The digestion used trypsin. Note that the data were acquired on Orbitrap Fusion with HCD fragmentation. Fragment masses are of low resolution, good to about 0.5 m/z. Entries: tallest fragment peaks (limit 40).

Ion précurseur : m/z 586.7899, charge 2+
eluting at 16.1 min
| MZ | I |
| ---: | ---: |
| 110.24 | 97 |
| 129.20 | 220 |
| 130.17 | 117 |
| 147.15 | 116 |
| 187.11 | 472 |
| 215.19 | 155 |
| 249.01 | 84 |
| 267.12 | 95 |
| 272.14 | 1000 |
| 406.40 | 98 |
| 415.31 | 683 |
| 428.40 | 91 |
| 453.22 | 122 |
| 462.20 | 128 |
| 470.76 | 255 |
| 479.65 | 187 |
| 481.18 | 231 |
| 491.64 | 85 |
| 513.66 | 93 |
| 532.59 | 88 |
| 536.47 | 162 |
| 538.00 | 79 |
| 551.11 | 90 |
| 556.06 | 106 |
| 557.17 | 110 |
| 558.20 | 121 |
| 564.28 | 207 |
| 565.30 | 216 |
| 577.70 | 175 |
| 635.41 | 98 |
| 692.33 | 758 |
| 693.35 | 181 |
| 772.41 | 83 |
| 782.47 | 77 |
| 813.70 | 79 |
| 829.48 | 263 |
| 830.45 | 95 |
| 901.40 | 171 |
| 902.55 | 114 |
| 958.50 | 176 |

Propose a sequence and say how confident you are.
TLEHGAYEPR, secure, 99%

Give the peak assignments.
272.14 -> y2; 564.28 -> y4; 635.41 -> y5; 692.33 -> y6; 829.48 -> y7; 415.31 -> y7^2; 958.50 -> y8; 479.65 -> y8^2; 536.47 -> y9^2; 215.19 -> b2; 481.18 -> b4; 772.41 -> b7; 901.40 -> b8; 187.11 -> a2; 453.22 -> a4; 577.70 -> p-H2O^2; 693.35 -> y6 M+1; 830.45 -> y7 M+1; 902.55 -> b8 M+1

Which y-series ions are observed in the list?
y2, y4, y5, y6, y7, y8 and y9.

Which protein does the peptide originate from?
Threonine synthase (BK022_13840, A0A1S1P8E9), residues 289 to 298; the same sequence is also encoded elsewhere (other genes: 2).

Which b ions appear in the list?
b2, b4, b7 and b8.